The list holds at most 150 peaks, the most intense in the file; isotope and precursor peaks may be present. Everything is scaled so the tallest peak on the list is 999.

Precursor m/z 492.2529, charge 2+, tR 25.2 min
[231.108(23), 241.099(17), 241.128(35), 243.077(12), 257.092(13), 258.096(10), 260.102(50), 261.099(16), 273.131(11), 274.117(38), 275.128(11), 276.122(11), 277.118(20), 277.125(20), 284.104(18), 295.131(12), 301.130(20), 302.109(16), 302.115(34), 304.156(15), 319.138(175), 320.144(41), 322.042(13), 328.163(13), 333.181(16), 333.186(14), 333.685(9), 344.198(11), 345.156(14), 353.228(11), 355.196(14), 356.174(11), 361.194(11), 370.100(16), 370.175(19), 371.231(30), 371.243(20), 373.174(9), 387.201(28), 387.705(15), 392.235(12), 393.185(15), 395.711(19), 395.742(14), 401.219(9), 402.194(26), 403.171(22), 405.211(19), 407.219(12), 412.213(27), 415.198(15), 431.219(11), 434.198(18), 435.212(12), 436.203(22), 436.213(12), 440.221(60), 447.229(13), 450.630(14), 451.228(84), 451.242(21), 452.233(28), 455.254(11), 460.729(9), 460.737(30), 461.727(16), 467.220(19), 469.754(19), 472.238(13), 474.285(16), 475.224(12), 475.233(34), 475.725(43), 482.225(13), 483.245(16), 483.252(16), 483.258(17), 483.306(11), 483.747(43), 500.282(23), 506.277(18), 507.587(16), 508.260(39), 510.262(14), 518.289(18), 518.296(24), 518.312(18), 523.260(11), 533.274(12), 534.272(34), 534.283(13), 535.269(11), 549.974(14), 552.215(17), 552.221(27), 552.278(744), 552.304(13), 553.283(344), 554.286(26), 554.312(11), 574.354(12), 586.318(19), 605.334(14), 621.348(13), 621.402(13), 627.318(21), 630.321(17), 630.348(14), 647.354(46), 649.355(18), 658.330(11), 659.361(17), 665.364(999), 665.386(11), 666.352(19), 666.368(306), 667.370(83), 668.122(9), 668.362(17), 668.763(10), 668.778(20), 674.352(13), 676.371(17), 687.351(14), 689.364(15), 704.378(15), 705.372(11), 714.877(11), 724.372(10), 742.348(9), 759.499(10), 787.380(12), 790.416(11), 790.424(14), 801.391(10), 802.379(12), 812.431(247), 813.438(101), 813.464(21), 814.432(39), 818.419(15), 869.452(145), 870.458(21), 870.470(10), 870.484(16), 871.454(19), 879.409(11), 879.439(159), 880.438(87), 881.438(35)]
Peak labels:
295.131 → y2+ +EF
451.228 → y3+ +R
552.278 → y4+ +T
665.364 → y5+ +I
333.186 → y5++
812.431 → y6+ +F
869.452 → y7+ +G
319.138 → b3+ +NGF
533.274 → b5+ +IT
689.364 → b6+ +R
818.419 → b7+ +E
277.118 → y2-H2O+
434.198 → y3-NH3+
534.272 → y4-H2O+
647.354 → y5-H2O+
301.130 → b3-H2O+
302.115 → b3-NH3+
415.198 → b4-NH3+
801.391 → b7-NH3+
790.424 → a7+
483.245 → precursor-H2O++
483.747 → precursor-NH3++
353.228 → int(ITR-H2O)
371.243 → int(ITR)
387.201 → int(TRE)
500.282 → int(ITRE)
518.312 → int(FITR)
320.144 → b3+ isotope
333.685 → y5++ isotope
452.233 → y3+ isotope
553.283 → y4+ isotope
554.286 → y4+ 2nd isotope
666.368 → y5+ isotope
667.370 → y5+ 2nd isotope
813.438 → y6+ isotope
870.458 → y7+ isotope
871.454 → y7+ 2nd isotope
Peptide call: NGFITREF
Confidence: 99%
Runners-up: nothing close
Mods: none
Theoretical neutral mass: 982.4872 Da
Precursor error: +4.1 ppm
Backbone bonds with an ion: 7 of 7
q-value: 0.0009
Protein match: Peroxisome proliferator-activated receptor alpha (Ppara, P23204)
Organism: Mus musculus
Neutral mass: 982.491 Da
Order taken from the database: none

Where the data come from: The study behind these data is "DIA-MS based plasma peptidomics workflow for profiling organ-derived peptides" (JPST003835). Species of origin: Mus musculus. Conditions of this sample: material: plasma; extract: endogenous peptide extract. The workflow contained no protease digestion step. The mass spectrometer was timsTOF HT.